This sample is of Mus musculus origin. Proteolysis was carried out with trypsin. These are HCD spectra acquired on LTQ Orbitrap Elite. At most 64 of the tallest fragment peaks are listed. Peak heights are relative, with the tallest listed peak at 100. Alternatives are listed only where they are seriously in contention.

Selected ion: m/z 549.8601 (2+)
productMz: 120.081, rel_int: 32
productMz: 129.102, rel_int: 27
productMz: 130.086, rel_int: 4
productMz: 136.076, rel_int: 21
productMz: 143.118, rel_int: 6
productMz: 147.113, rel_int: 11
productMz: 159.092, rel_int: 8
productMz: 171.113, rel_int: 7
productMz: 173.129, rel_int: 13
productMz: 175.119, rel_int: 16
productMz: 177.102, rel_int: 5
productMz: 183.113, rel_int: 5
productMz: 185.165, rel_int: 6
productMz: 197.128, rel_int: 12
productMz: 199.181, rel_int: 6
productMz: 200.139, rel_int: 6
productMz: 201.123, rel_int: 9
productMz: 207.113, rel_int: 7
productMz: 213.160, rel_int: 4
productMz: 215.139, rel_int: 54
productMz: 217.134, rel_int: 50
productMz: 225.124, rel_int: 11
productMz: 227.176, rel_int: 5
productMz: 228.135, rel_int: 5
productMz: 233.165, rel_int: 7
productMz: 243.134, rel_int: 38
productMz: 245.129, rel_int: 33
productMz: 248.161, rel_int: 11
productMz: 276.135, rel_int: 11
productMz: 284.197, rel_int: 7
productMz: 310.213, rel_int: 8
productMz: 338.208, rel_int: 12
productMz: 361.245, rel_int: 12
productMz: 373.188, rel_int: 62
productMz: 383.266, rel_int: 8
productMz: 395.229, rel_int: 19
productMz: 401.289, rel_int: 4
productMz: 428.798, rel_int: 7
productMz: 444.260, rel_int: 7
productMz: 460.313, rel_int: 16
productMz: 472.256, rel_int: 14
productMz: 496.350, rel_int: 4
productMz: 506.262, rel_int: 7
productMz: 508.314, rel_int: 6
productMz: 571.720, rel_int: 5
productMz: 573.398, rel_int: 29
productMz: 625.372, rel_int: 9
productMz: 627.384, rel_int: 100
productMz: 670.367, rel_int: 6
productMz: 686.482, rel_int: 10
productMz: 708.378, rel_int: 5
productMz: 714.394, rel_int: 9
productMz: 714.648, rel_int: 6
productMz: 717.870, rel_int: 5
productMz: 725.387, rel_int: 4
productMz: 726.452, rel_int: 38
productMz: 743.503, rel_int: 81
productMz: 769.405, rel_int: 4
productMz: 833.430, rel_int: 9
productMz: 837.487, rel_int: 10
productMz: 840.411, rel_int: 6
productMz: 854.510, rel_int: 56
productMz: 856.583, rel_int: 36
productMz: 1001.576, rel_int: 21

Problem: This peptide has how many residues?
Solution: It contains 10 residues.

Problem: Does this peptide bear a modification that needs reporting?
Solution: No, none to report.

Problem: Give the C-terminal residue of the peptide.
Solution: K = lysine.

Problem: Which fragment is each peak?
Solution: {"y1": 147.11, "y2": 248.16, "y3": 361.25, "y4": 460.31, "y5": 573.40, "y6": 686.48, "y7": 743.50, "y8": 856.58, "y8^2+": 428.80, "b2": 243.13, "y1-18": 129.10, "y1-17": 130.09, "b2-18": 225.12, "b3-18": 338.21, "b4-18": 395.23, "b5-18": 508.31, "a2": 215.14, "internal LIG": 284.20, "internal GLIV": 383.27}

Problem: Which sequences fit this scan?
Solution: ELIGLIVLTK
Certainty: 99%

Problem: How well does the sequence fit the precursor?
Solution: A theoretical m/z of 549.8603 puts the error at -0.3 ppm.